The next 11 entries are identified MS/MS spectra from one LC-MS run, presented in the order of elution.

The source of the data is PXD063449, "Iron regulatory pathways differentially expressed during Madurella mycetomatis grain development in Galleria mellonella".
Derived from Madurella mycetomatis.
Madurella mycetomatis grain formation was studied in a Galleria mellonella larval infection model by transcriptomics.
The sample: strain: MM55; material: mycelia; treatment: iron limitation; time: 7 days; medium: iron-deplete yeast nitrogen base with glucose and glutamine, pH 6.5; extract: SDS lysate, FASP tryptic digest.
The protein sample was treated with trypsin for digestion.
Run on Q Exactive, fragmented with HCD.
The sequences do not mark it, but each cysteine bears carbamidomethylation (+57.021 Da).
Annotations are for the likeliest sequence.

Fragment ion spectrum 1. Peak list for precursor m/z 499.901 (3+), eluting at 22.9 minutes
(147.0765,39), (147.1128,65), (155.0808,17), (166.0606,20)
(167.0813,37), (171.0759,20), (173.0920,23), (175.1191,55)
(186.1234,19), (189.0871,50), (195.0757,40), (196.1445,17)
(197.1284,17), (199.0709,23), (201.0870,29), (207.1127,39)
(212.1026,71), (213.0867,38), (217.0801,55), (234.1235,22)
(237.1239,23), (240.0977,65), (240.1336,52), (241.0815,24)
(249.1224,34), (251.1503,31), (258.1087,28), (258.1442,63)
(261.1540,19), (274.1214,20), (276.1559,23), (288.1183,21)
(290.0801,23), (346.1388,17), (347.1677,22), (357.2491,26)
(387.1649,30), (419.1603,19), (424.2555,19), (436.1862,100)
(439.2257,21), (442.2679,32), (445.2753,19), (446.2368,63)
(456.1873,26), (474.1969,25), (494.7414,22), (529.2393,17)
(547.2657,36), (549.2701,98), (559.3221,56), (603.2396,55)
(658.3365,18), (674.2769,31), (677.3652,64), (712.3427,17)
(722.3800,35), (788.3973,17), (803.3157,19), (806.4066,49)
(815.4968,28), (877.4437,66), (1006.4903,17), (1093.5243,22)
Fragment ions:
147.11 y1 +K
276.16 y2 +E
436.19 y3 +C
549.27 y4 +L
677.37 y5 +K
806.41 y6 +E
877.44 y7 +A
439.23 y7^2
1006.49 y8 +E
1093.52 y9 +S
547.27 y9^2
258.11 b2 +QE
258.14 y2-H2O
419.16 y3-NH3
788.40 y6-H2O
494.74 y8-H2O^2
240.10 b2-H2O
241.08 b2-NH3
387.16 b3-H2O
474.20 b4-H2O
603.24 b5-H2O
674.28 b6-H2O
803.32 b7-H2O
173.09 internal EA-CO
189.09 internal SE-CO
199.07 internal SE-H2O
201.09 internal EA
217.08 internal SE
274.12 internal LC
288.12 internal SEA
290.08 internal CE
442.27 internal AEKL
Assignment: QEFSEAEKLCEK
Match confidence: 99%
Modifications: only the fixed ones
Chemical formula: C63H100N16O24S

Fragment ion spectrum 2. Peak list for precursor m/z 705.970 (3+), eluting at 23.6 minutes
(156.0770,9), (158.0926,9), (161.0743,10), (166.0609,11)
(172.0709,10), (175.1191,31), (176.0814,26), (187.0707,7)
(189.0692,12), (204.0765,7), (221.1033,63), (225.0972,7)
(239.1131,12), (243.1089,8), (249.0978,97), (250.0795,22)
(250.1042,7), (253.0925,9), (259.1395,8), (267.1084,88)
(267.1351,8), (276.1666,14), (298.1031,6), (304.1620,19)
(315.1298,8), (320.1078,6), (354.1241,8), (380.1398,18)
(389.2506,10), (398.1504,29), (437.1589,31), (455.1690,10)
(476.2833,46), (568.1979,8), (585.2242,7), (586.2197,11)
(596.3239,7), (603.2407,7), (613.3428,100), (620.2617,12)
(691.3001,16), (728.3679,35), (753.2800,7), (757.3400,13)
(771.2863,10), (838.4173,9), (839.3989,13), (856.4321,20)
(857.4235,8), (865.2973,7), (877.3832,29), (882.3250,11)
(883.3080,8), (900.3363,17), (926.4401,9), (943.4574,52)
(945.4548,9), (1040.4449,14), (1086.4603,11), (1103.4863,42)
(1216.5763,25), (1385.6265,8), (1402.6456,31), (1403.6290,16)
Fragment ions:
175.12 y1 +R
276.17 y2 +T
389.25 y3 +L
476.28 y4 +S
613.34 y5 +H
728.37 y6 +D
856.43 y7 +Q
943.46 y8 +S
1103.49 y9 +C
1216.58 y10 +L
1402.65 y12 +GE
267.11 b2 +EH
398.15 b3 +M
455.17 b4 +G
586.22 b5 +M
771.29 b7 +QG
900.34 b8 +E
158.09 y1-NH3
259.14 y2-NH3
596.32 y5-NH3
838.42 y7-H2O
839.40 y7-NH3
926.44 y8-NH3
1086.46 y9-NH3
1385.63 y12-NH3
757.34 y13-NH3^2
249.10 b2-H2O
380.14 b3-H2O
437.16 b4-H2O
568.20 b5-H2O
753.28 b7-H2O
882.33 b8-H2O
883.31 b8-NH3
239.11 a2
161.07 internal MG-CO
187.07 internal GE
189.07 internal MG
225.10 internal HS
253.09 internal DH
315.13 internal QGE
320.11 internal MGM
Assignment: EHMGMQGELCSQDHSLTR
Match confidence: 99%
Modifications: only the fixed ones
Chemical formula: C83H134N28O31S3

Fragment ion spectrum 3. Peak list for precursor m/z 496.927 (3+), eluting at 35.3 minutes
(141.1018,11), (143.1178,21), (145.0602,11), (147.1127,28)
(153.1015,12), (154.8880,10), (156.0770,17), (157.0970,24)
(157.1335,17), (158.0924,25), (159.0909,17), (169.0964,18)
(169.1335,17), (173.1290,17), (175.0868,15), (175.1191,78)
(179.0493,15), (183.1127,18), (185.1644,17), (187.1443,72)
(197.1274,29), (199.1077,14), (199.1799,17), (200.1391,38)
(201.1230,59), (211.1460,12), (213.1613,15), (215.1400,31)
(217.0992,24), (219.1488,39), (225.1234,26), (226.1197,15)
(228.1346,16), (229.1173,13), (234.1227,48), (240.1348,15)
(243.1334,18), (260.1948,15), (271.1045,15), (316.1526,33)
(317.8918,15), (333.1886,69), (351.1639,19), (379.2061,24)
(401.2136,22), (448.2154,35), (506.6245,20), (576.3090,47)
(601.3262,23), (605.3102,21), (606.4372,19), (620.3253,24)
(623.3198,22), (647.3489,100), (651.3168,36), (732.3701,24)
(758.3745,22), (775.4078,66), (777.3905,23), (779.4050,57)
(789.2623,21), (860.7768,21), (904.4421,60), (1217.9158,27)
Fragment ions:
175.12 y1 +R
333.19 y3 +SA
448.22 y4 +D
576.31 y5 +K
647.35 y6 +A
775.41 y7 +Q
904.44 y8 +E
157.10 b2 +GV
158.09 y1-NH3
758.37 y7-NH3
379.21 y7-H2O^2
316.15 internal LSD
Assignment: GVLSDLEQAKDSAR
Match confidence: 99%
Modifications: none
Chemical formula: C61H105N19O24

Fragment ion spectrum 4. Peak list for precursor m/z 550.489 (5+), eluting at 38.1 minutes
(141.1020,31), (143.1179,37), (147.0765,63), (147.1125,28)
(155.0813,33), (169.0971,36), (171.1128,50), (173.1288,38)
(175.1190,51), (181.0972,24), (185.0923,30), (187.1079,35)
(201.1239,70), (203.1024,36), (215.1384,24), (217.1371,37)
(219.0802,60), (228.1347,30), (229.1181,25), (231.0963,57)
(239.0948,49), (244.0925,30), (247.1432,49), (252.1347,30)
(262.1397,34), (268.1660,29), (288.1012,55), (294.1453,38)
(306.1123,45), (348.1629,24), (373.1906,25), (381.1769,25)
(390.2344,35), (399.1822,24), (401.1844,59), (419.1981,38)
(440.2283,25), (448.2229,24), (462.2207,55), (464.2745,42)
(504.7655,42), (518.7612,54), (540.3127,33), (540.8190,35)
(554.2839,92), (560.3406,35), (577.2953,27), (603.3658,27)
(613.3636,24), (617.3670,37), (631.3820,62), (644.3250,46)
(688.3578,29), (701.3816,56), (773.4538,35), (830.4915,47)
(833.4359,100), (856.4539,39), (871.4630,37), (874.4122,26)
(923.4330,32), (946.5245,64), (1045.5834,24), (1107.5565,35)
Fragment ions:
147.11 y1 +K
262.14 y2 +D
390.23 y3 +K
560.34 y5 +GL
631.38 y6 +A
833.44 y8 +SD
946.52 y9 +L
1045.58 y10 +V
171.11 b2 +LG
228.13 b3 +G
923.43 b9
462.22 b9^2
518.76 b10^2 +I
1107.56 b11 +A
554.28 b11^2
187.11 y3-NH3^2
613.36 y6-H2O
644.33 b13-H2O^2
143.12 a2
244.09 internal GGE
Assignment: LGGEADRHSIAPTPATEVLSDAGLKDK
Match confidence: 99%
Modifications: none
Chemical formula: C117H194N34O42

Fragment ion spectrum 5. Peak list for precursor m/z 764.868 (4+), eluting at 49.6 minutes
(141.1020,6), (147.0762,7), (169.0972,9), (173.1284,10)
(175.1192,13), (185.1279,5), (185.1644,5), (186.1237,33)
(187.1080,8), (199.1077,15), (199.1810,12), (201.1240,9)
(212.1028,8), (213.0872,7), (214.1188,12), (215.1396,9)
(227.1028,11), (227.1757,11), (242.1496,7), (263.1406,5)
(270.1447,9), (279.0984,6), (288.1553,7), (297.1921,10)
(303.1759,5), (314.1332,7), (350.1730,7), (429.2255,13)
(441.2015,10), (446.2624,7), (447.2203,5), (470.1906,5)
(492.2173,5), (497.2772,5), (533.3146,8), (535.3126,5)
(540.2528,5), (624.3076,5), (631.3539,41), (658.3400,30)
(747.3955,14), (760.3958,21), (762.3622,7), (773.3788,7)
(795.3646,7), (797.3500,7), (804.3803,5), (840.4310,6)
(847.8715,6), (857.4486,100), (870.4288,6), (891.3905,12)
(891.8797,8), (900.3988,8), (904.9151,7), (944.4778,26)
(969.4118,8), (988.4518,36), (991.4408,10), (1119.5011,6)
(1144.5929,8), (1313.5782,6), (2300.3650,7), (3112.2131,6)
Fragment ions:
175.12 y1 +R
303.18 y2 +Q
631.35 y5 +SQL
760.40 y6 +E
857.45 y7 +P
429.23 y7^2
944.48 y8 +S
1144.59 y10 +SL
288.16 b3 +SSL
900.40 b18^2
840.43 y7-NH3
270.14 b3-H2O
891.39 b18-H2O^2
991.44 b20-H2O^2
147.08 a2
173.13 internal SL-CO
199.11 internal PE-CO
201.12 internal SL
215.14 internal LT
227.10 internal PE
242.15 internal QL
314.13 internal SPE
Assignment: SSLTADEAHGISHSFDSGISLSPESQLQR
Match confidence: 90%
Modifications: none
Chemical formula: C128H202N38O49

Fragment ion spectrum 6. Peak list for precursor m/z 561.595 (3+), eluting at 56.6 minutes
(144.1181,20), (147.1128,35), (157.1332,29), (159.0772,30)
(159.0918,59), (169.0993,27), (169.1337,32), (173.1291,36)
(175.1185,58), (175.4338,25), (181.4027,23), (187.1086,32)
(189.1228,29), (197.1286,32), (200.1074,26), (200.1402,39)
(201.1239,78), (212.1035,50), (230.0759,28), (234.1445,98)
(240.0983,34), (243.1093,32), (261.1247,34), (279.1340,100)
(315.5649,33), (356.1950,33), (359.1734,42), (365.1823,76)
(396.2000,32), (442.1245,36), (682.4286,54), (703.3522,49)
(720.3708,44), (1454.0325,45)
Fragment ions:
147.11 y1 +K
234.14 y2 +S
365.18 y3 +M
720.37 y6 +QNL
159.08 b2 +SA
356.20 internal LQN
359.17 internal NLM
Assignment: SAFNDGEELQNLMSK
Match confidence: 90%
Modifications: none
Chemical formula: C70H111N19O27S

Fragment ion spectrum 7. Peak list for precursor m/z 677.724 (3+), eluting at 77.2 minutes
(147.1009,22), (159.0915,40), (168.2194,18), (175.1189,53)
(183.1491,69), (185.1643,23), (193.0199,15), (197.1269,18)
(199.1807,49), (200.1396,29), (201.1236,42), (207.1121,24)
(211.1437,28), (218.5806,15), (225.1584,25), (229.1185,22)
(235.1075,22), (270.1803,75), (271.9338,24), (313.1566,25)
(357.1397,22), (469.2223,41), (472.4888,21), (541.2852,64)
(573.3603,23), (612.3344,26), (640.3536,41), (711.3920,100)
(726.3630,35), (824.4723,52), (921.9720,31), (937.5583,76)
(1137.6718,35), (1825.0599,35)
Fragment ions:
175.12 y1 +R
541.29 y5
640.35 y6 +V
711.39 y7 +A
824.47 y8 +I
937.56 y9 +L
1137.67 y11 +SI
270.18 b3 +LGV
Assignment: LGVVPIGEESILIAVSAAHR
Match confidence: 90%
Modifications: none
Chemical formula: C91H155N25O27

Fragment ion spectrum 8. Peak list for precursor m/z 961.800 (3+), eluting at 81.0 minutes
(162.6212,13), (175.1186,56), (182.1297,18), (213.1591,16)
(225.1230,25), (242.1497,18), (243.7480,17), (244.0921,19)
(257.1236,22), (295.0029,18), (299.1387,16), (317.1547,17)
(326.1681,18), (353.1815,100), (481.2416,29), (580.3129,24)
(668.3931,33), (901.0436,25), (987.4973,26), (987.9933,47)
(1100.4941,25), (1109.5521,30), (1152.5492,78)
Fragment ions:
175.12 y1 +R
668.39 y5
987.50 y16^2
1152.55 y19^2 +SQD
225.12 b2 +(-17.03)-QL
353.18 b3 +Q
481.24 b4 +Q
580.31 b5 +V
242.15 internal LQ
244.09 internal QD
257.12 internal QQ
987.99 y16^2 iso1
Assignment: (-17.03)-QLQQVSQDYENEIESLRGDAFFKR
Match confidence: 90%
Modifications: cyclisation to pyroglutamate on the N-terminus
Chemical formula: C126H191N35O43

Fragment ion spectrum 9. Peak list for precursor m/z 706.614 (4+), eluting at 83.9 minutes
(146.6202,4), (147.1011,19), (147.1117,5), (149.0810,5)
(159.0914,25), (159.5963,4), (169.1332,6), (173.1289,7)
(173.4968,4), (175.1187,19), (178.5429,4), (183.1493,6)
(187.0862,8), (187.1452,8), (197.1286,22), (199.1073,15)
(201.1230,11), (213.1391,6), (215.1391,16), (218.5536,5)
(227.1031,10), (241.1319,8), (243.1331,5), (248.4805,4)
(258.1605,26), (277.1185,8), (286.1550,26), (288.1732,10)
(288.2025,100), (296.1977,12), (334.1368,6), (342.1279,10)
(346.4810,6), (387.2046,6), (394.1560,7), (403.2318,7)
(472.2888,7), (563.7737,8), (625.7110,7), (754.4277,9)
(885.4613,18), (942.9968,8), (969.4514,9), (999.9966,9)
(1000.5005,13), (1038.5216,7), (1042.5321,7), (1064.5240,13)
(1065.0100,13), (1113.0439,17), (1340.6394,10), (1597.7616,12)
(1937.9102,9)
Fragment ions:
175.12 y1 +R
288.20 y2 +I
403.23 y3 +D
754.43 y6 +THL
885.46 y7 +M
1000.50 y8 +D
1000.00 y17^2
1064.52 y18^2 +E
1113.04 y19^2 +P
215.14 b2 +IT
197.13 b2-H2O
296.20 b3-H2O
187.15 a2
173.13 internal TV-CO
199.11 internal PE-CO
201.12 internal TV
227.10 internal PE
243.13 internal LE
258.16 internal VW-CO
286.16 internal VW
342.13 internal PED
387.20 internal TVW
159.09 imm(W)
Assignment: ITVWVPEDSALDRLEVDMTHLDIR
Match confidence: 90%
Modifications: none
Chemical formula: C124H199N33O40S

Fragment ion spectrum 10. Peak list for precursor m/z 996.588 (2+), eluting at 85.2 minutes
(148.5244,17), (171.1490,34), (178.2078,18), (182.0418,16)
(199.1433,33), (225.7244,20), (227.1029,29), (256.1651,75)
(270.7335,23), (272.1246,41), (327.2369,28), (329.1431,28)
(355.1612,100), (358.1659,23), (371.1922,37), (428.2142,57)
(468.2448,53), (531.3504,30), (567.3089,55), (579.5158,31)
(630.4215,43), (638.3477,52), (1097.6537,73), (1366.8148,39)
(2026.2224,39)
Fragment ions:
531.35 y5
630.42 y6 +V
1097.65 y10
1366.81 y13 +VAV
199.14 b2 +VV
256.17 b3 +G
171.15 a2
272.12 internal GVD
329.14 internal GVDG
355.16 internal PEQ
371.19 internal EQL
468.24 internal PEQL
567.31 internal PEQLV
638.35 internal PEQLVA
Assignment: VVGVDGVVAVPEQLVAITVK
Match confidence: 90%
Modifications: none
Chemical formula: C91H158N22O27

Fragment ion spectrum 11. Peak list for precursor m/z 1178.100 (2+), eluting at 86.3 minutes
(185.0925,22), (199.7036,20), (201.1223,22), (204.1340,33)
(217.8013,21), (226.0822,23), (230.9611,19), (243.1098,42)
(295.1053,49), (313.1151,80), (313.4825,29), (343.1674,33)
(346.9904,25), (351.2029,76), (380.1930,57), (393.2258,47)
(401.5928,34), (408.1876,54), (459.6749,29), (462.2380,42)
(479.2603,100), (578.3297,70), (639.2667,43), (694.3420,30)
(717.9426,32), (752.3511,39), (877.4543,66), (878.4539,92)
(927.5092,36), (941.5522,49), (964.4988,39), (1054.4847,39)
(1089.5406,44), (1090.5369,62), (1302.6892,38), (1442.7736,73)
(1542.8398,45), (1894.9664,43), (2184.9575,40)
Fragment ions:
204.13 y2 +GK
351.20 y3 +F
479.26 y4 +Q
578.33 y5 +V
941.55 y8 +HLL
1442.77 y13
462.24 y4-NH3
1894.97 y17-NH3
226.08 b3-H2O
313.12 b4-H2O
Assignment: EGGSINQQVDSALDHLLVQFGK
Match confidence: 90%
Modifications: none
Chemical formula: C102H163N29O35